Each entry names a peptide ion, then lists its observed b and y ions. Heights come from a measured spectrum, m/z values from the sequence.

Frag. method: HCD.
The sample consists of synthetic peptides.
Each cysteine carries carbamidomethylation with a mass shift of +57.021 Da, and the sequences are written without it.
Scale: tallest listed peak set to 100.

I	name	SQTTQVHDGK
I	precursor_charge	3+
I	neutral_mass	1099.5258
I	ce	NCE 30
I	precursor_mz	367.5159
147.113	28 [y1]
204.134	82 [y2]
216.098	58 [b2]
228.614	18 [y4++]
319.161	64 [y3]
392.701	24 [y7++]
443.225	21 [y8++]
456.220	100 [y4]
555.289	71 [y5]
683.347	37 [y6]
784.395	19 [y7]

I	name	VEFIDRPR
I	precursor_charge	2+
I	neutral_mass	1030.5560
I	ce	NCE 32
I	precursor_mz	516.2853
175.119	29 [y1]
229.118	100 [b2]
272.172	20 [y2]
328.696	3 [y5++]
376.187	18 [b3]
402.230	45 [y6++]
428.273	26 [y3]
466.751	19 [y7++]
543.300	5 [y4]
604.298	4 [b5]
656.384	8 [y5]
760.399	8 [b6]

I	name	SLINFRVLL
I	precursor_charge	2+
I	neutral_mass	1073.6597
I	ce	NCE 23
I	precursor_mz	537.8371
132.102	14 [y1]
201.123	62 [b2]
245.186	13 [y2]
314.207	19 [b3]
344.254	2 [y3]
366.214	3 [b6++]
381.237	1 [y6++]
415.748	12 [b7++]
428.250	5 [b4]
437.779	37 [y7++]
472.290	17 [b8++]
494.321	4 [y8++]
500.355	9 [y4]
575.319	2 [b5]
647.424	26 [y5]
731.420	7 [b6]
761.467	100 [y6]
830.488	39 [b7]
874.551	85 [y7]
943.572	18 [b8]